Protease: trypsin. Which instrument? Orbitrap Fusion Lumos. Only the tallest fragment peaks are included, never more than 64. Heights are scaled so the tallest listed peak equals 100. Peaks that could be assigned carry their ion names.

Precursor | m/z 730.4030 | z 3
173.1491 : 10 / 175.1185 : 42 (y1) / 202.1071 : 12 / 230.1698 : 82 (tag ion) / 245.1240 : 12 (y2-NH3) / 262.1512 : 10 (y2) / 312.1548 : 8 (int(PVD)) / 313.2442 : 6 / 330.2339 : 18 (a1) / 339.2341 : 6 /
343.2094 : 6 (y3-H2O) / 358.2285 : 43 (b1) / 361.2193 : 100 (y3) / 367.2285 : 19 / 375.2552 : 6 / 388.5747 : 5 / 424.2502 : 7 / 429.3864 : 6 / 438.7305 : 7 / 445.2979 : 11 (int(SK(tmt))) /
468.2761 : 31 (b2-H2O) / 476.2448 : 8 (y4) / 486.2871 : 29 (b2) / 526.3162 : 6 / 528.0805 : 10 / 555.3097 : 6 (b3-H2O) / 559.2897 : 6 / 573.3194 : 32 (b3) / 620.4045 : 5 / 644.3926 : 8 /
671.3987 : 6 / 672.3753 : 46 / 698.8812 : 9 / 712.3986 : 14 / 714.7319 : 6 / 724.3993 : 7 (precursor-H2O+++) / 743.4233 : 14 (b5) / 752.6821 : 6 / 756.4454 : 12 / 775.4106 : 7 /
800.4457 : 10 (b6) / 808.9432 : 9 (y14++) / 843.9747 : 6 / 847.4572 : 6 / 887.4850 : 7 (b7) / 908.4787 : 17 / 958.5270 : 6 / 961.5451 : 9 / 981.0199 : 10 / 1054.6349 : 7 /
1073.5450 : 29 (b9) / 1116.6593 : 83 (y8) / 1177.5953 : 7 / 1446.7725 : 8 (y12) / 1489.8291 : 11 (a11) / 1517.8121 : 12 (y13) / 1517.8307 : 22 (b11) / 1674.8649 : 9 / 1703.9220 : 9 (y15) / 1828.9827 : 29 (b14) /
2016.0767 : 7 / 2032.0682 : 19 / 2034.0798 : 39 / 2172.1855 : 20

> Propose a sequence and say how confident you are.
(tmt)-QQSVAGSADSK(tmt)PVDVSR [99%]

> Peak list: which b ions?
b1, b2, b3, b5, b6, b7, b9, b11 and b14.

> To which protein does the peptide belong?
Aminoacyl tRNA synthetase complex interacting multifunctional protein 1 (AIMP1, A0A8C0TB88), residues 147 to 163.